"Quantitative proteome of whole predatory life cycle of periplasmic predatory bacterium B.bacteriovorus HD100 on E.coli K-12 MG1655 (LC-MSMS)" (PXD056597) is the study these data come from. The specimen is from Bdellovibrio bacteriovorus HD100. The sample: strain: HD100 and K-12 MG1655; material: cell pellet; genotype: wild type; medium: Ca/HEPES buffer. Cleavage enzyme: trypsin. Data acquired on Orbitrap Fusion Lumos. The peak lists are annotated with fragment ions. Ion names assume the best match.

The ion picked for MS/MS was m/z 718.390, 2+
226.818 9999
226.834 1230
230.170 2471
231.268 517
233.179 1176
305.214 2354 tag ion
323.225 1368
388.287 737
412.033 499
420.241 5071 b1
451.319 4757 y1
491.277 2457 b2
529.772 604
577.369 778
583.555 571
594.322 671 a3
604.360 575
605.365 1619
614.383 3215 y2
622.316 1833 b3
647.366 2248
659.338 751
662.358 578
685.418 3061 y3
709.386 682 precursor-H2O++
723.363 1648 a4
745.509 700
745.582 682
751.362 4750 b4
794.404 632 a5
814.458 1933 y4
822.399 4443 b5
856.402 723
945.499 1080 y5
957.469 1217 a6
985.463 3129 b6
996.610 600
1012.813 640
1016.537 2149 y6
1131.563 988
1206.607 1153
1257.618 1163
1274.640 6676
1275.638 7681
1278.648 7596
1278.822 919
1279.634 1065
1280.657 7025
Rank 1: [TMTpro]-DAMEAYK[TMTpro]
Posterior probability: 99%
Molecular formula: C51[13C]14H104N10[15N]4O19S; Cleavages seen: 6 of 6; From protein: Probable O-linked GlcNAc transferase (Bd3840, Q6MGT2); Protein positions: 224-230; Measured neutral mass: 1434.765 Da; Order not fixed by the main ion series: none